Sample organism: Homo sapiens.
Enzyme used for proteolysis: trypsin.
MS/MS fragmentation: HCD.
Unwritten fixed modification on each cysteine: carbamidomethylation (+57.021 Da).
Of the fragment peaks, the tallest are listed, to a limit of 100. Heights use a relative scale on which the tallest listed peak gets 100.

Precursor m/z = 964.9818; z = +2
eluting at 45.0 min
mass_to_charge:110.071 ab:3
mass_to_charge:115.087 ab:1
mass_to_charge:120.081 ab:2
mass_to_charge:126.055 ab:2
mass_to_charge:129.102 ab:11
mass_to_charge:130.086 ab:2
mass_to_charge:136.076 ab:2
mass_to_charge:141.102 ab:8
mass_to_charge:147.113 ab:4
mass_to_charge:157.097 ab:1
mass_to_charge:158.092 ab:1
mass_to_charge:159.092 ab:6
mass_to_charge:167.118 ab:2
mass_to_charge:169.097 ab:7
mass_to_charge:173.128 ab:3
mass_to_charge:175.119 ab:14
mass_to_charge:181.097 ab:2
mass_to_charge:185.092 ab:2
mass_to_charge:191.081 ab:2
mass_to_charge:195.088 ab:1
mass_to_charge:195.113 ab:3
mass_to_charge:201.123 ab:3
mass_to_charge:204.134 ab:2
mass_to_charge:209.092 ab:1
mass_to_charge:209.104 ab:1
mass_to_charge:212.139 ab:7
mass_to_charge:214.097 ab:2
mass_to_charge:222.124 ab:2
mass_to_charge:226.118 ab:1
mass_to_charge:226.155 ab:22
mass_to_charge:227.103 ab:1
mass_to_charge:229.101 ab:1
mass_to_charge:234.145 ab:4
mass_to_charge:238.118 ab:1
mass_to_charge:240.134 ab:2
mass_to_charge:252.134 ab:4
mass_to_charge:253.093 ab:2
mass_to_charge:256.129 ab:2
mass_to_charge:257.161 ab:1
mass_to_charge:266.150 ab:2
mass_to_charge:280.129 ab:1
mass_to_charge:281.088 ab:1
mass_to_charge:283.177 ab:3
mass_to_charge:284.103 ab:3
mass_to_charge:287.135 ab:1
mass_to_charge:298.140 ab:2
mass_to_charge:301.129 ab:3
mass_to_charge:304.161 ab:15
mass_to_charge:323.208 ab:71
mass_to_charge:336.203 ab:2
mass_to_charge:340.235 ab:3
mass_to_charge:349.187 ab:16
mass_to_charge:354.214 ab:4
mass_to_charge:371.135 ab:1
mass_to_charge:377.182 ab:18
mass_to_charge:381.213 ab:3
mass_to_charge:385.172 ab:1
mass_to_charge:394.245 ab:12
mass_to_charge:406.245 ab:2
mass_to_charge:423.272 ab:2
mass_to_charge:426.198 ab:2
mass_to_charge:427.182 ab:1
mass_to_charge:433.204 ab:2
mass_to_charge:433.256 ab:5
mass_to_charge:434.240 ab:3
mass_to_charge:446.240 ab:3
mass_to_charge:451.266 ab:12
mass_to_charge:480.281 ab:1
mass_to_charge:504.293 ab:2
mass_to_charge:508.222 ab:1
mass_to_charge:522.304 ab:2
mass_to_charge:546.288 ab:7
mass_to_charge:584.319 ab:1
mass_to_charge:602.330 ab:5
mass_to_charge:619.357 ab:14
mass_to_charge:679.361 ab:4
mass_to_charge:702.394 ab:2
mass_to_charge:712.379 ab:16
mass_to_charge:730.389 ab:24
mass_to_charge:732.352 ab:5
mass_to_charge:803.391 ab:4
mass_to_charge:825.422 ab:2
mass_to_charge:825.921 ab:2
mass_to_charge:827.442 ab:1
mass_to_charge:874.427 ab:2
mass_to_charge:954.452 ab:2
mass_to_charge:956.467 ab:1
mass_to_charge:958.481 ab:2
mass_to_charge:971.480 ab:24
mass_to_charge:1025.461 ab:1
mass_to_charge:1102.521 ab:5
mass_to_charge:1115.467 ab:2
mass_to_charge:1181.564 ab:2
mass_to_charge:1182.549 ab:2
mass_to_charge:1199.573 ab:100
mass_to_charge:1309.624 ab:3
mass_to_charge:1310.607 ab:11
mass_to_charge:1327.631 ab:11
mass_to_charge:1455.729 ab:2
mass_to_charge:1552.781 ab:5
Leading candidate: (pyro)-QPAPPKQPMPAAGELEER
Reliability: 0.99
Could also be: nothing close
Calculated mass: 1927.9462 Da
Share of listed intensity explained: 81%
Cleavages seen: 15 of 17
From protein: Formin-like protein 1 (FMNL1, O95466)
Position in protein: 21-38
Protein's organism: Homo sapiens
Measured neutral mass: 1927.949 Da
Residues the ladder does not order: Q1-P2, G13-E14
Peak identities: 141.102 -> internal-PA-CO, 158.092 -> y1-NH3+, 167.118 -> internal-PP-CO, 169.097 -> internal-PA, 175.119 -> y1+, 181.097 -> a2+, 191.081 -> b2-H2O+, 195.113 -> internal-PP, 209.092 -> b2+, 226.118 -> internal-QP, 226.155 -> internal-PK, 229.101 -> internal-PM, 240.134 -> internal-PAA, 252.134 -> a3+, 257.161 -> internal-KQ, 266.150 -> internal-PAP, 280.129 -> b3+, 287.135 -> y2-NH3+, 304.161 -> y2+, 323.208 -> internal-PPK, 349.187 -> a4+, 354.214 -> internal-PKQ, 377.182 -> b4+, 394.245 -> internal-APPK, 426.198 -> internal-PAAGE, 433.204 -> y3+, 451.266 -> internal-PPKQ, 546.288 -> y4+, 584.319 -> b6-H2O+, 602.330 -> b6+, 619.357 -> internal-PAPPKQ, 679.361 -> internal-PPKQPM, 702.394 -> a7+, 712.379 -> b7-H2O+, 730.389 -> b7+, 732.352 -> y6+, 803.391 -> y7+, 825.422 -> y15++, 825.921 -> y15++ isotope, 827.442 -> b8+, 874.427 -> y8+, 954.452 -> y9-NH3+, 956.467 -> parent-NH3++, 958.481 -> b9+, 971.480 -> y9+, 1102.521 -> y10+, 1181.564 -> y11-H2O+, 1182.549 -> y11-NH3+, 1199.573 -> y11+, 1309.624 -> y12-H2O+, 1310.607 -> y12-NH3+, 1327.631 -> y12+, 1455.729 -> y13+, 1552.781 -> y14+